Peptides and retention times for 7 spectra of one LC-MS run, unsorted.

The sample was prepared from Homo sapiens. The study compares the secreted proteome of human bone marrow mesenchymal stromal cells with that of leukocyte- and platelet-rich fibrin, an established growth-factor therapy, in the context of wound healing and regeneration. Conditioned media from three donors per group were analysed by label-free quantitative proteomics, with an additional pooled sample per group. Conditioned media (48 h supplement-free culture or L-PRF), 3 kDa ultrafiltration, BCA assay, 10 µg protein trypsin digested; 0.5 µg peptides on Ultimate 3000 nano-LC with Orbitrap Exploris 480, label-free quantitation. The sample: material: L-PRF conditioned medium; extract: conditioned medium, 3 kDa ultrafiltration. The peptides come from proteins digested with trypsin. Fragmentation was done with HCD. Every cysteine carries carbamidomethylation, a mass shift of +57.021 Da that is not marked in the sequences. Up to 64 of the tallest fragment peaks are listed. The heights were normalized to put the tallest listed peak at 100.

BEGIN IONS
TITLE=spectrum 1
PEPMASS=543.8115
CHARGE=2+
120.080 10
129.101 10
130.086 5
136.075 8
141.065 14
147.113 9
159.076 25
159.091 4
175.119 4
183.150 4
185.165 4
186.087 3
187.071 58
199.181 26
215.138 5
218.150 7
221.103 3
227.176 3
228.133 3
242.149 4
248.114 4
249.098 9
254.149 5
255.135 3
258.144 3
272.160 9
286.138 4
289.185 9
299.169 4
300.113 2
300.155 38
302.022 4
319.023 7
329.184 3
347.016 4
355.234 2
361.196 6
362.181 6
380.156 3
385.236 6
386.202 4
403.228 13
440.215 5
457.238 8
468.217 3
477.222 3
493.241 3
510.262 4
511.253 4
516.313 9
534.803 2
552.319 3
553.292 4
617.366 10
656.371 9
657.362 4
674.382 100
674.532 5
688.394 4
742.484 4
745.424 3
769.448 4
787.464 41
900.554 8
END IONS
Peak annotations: y1 +K at 147.113; y2 +A at 218.150; y3 +A at 289.185; y4 +N at 403.228; y5 +L at 516.313; y6 +T at 617.366; y7 +G at 674.382; y8 +I at 787.464; y9 +L at 900.554; b2 +GE at 187.071; b3 +L at 300.155; y1-H2O at 129.101; y1-NH3 at 130.086; y4-NH3 at 386.202; y7-H2O at 656.371; y7-NH3 at 657.362; y7-NH3 2+ at 329.184; y8-H2O at 769.448; y8-H2O 2+ at 385.236; b6-H2O at 553.292; a2 at 159.076; a3 at 272.160; precursor-H2O 2+ at 534.803; internal-NA at 186.087; internal-LI-CO at 199.181; internal-TL at 215.138; internal-LI at 227.176; internal-LN at 228.133; internal-LNA at 299.169
Top candidate: GELIGTLNAAK, almost certain
Eluted at 50.4 min

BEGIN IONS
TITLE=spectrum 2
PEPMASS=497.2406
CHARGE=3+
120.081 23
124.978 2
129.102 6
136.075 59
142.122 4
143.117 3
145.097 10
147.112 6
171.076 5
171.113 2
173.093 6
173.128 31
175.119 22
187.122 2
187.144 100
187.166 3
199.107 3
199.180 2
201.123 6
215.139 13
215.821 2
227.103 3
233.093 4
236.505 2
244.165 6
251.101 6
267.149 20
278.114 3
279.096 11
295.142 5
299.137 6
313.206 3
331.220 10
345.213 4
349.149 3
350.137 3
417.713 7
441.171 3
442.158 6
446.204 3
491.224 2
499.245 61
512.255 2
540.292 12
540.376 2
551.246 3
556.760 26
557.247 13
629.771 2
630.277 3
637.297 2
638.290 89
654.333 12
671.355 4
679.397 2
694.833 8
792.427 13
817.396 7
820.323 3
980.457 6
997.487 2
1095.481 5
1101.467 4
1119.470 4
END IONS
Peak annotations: y1 +R at 175.119; y2 +R at 331.220; y5 +NPE at 671.355; y6 2+ +Y at 417.713; y7 +Y at 997.487; y7 2+ at 499.245; y8 2+ +D at 556.760; y9 2+ +Y at 638.290; y10 2+ +L at 694.833; b2 +TL at 215.139; y4-NH3 at 540.292; y5-NH3 at 654.333; y6-NH3 at 817.396; y7-NH3 at 980.457; y8-NH3 at 1095.481; y9-NH3 2+ at 629.771; a2 at 187.144; internal-PE-CO at 199.107; internal-PE at 227.103; internal-YD-CO at 251.101; internal-YN at 278.114; internal-YD at 279.096; internal-YDY at 442.158; imm(Y) at 136.075; y9-NH3 2+ iso1 at 630.277
Top candidate: TLYDYYNPERR, almost certain
Eluted at 46.3 min

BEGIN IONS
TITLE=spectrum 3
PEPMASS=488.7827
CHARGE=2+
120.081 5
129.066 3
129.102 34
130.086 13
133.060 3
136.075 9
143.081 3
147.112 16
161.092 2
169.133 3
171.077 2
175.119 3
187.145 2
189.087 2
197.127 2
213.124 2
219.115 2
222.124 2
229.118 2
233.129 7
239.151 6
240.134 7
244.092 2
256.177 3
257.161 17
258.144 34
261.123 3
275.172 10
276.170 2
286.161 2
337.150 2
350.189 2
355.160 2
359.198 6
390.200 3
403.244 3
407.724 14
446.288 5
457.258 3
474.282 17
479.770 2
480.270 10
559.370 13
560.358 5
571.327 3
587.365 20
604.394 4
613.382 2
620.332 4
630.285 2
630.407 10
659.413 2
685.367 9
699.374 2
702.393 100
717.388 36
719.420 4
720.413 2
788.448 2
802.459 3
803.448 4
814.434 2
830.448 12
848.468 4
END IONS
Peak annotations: y1 +K at 147.112; y2 +Q at 275.172; y3 +D at 390.200; b2 +RV at 256.177; b3 +F at 403.244; b4 +A at 474.282; b5 +L at 587.365; b6 +D at 702.393; b7 +Q at 830.448; y1-H2O at 129.102; y1-NH3 at 130.086; y2-H2O at 257.161; y2-NH3 at 258.144; b2-NH3 at 239.151; b4-NH3 at 457.258; b6-NH3 at 685.367; a4 at 446.288; a5 at 559.370; a7 at 802.459; precursor-H2O 2+ at 479.770; precursor-NH3 2+ at 480.270; internal-LD at 229.118; internal-DQ at 244.092; imm(F) at 120.081
Top candidate: RVFALDQK, almost certain
Eluted at 29.2 min

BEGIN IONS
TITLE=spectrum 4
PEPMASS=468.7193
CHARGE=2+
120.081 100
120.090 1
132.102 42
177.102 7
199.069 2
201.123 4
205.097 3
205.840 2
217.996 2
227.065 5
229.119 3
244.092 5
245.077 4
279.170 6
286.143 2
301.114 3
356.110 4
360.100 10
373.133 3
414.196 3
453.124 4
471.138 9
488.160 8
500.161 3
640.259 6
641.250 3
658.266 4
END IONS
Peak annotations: y1 +L at 132.102; y2 +F at 279.170; b2 +QD at 244.092; b3 +E at 373.133; b4 +D at 488.160; b6 +LG at 658.266; b2-NH3 at 227.065; b3-NH3 at 356.110; b4-NH3 at 471.138; b6-H2O at 640.259; internal-GF-CO at 177.102; internal-DL-CO at 201.123; internal-GF at 205.097; internal-DL at 229.119; internal-DE at 245.077; internal-DED at 360.100; imm(F) at 120.081
Top candidate: QDEDLGFL, almost certain
Eluted at 121.0 min

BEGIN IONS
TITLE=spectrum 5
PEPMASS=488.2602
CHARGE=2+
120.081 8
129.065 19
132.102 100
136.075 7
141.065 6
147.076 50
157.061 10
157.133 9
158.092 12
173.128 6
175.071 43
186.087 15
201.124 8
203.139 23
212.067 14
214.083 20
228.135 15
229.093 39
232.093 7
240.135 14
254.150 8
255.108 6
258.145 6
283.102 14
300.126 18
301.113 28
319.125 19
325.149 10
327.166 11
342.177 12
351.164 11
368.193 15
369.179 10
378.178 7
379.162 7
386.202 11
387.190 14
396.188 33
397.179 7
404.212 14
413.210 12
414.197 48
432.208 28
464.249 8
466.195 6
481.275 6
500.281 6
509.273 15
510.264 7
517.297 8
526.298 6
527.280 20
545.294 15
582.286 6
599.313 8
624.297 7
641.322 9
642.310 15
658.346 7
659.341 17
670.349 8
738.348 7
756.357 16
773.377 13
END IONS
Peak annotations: y1 +I at 132.102; y2 +A at 203.139; b2 +SS at 175.071; b3 +G at 232.093; b4 +S at 319.125; b5 +L at 432.208; b6 +L at 545.294; b7 +N at 659.341; b8 +N at 773.377; b2-H2O at 157.061; b3-H2O at 214.083; b4-H2O at 301.113; b5-H2O at 414.197; b6-H2O at 527.280; b7-H2O at 641.322; b7-NH3 at 642.310; b8-NH3 at 756.357; a2 at 147.076; a5 at 404.212; a6 at 517.297; internal-NA-CO at 158.092; internal-SL-CO at 173.128; internal-NA at 186.087; internal-SL at 201.124; internal-LN at 228.135; internal-NN at 229.093; internal-GSL-H2O at 240.135; internal-GSL at 258.145; internal-LNN at 342.177
Top candidate: SSGSLLNNAI, almost certain
Eluted at 82.8 min

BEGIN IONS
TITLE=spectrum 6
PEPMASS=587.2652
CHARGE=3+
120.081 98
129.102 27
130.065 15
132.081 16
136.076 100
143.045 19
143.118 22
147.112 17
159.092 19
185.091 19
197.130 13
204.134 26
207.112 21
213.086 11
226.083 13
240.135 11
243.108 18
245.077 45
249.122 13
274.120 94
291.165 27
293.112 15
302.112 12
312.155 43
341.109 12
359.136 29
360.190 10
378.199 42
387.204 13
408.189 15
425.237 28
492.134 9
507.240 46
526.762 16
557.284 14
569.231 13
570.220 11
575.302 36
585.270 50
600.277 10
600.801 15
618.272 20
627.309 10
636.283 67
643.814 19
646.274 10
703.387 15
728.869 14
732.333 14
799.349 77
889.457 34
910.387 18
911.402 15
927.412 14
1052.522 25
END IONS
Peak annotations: y1 +K at 147.112; y2 +G at 204.134; y3 +S at 291.165; y4 +S at 378.199; y5 +E at 507.240; y6 +E at 636.283; y7 +Y at 799.349; y8 +Q at 927.412; b2 +DP at 213.086; b3 +V at 312.155; b4 +L at 425.237; b5 +C at 585.270; b6 +F at 732.333; y1-H2O at 129.102; y4-H2O at 360.190; y6-H2O at 618.272; y8-NH3 at 910.387; a2 at 185.091; internal-PV at 197.130; internal-FT at 249.122; internal-LC at 274.120; internal-YE at 293.112; imm(F) at 120.081; imm(Y) at 136.076
Top candidate: DPVLCFTQYEESSGK, almost certain
Eluted at 94.7 min

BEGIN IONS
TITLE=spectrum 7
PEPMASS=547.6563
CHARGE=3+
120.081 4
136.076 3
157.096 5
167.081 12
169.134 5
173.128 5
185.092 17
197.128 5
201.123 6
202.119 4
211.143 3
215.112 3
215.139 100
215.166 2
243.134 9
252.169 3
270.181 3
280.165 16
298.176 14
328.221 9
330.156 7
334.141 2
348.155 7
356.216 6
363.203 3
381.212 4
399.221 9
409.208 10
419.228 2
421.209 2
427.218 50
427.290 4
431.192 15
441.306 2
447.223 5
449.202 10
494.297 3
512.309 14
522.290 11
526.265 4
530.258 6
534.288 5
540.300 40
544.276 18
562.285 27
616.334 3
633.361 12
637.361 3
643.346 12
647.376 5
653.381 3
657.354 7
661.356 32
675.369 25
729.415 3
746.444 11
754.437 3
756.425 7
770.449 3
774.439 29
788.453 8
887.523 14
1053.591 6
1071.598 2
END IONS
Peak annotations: y2 +PV at 215.139; y3 +L at 328.221; y7 at 754.437; b2 +VP at 197.128; b4 +SY at 447.223; b6 +TL at 661.356; b7 +I at 774.439; b8 +L at 887.523; b10 +PS at 1071.598; b5-H2O at 530.258; b6-H2O at 643.346; b7-H2O at 756.425; b10-H2O at 1053.591; a2 at 169.134; a4 at 419.228; a6 at 633.361; a7 at 746.444; internal-LPS-H2O at 280.165; internal-LPS at 298.176; internal-PSY at 348.155; internal-LEL at 356.216; internal-PSLE at 427.218; internal-TLIL at 441.306; internal-PSYT at 449.202; internal-PSLEL at 540.300; internal-PSYTL at 562.285; internal-PSYTLI at 675.369; imm(Y) at 136.076
Top candidate: VPSYTLILPSLELPV, almost certain
Eluted at 172.2 min